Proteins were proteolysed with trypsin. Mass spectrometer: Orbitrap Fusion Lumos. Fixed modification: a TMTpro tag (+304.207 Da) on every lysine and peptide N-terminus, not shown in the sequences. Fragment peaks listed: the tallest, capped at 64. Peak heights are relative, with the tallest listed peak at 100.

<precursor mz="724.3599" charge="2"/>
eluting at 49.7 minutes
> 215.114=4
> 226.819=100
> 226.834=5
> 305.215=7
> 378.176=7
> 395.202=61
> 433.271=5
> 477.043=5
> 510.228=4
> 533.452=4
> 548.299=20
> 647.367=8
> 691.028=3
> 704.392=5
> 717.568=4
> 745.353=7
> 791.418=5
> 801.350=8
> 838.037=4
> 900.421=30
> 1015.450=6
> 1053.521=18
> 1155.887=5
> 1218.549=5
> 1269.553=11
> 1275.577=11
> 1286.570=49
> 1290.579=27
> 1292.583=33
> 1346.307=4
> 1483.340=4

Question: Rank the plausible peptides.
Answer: QDVGSFDYGR
ID confidence: confident, 99%

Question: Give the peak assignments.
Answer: 215.114 y2-NH3, 305.215 cleaved tag, 378.176 y3-NH3, 395.202 y3, 433.271 b1, 510.228 y4, 548.299 b2, 647.367 b3, 704.392 b4, 791.418 b5, 801.350 y7, 900.421 y8, 1015.450 y9, 1053.521 b7

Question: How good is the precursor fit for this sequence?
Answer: Against the calculated m/z of 724.3605, the error is -0.8 ppm.

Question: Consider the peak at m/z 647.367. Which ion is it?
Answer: The peak at m/z 647.367 is assigned to b3, which represents the first 3 residues (QDV), charge 1+.